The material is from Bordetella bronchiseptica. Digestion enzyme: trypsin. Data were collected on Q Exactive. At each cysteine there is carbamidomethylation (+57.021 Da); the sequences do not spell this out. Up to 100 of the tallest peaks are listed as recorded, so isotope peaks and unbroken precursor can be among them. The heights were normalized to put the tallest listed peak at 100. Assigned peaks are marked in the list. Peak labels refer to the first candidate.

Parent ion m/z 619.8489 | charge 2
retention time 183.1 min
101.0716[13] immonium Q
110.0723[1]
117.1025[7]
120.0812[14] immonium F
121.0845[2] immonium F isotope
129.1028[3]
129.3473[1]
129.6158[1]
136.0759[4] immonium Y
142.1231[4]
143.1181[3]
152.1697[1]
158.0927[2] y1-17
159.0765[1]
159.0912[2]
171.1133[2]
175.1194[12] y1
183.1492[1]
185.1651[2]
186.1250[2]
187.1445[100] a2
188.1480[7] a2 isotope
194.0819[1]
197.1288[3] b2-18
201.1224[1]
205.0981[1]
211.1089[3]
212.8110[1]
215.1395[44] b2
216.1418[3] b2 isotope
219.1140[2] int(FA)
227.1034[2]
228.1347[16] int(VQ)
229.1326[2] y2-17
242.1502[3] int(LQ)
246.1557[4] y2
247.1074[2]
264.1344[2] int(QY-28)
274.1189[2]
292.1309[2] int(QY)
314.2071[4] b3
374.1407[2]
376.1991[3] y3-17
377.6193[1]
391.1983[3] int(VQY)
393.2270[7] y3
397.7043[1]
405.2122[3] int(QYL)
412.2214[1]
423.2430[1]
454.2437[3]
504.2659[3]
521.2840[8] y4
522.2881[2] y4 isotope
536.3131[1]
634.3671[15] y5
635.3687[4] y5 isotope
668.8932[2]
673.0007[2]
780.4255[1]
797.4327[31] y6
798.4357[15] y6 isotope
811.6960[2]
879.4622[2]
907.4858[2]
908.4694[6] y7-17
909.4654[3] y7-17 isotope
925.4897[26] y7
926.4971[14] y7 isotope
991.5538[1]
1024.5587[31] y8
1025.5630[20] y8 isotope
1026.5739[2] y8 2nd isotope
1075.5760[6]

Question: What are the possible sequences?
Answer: {"TIVQYLQFAR": "firm"}

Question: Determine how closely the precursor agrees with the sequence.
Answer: The computed m/z is 619.8482; the error is therefore +1.1 ppm.

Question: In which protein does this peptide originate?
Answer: Orn/Lys/Arg decarboxylase, major domain protein (L490_0597, A0ABR4RLS0), residues 708 to 717.

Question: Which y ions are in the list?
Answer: y1, y2, y3, y4, y5, y6, y7 and y8.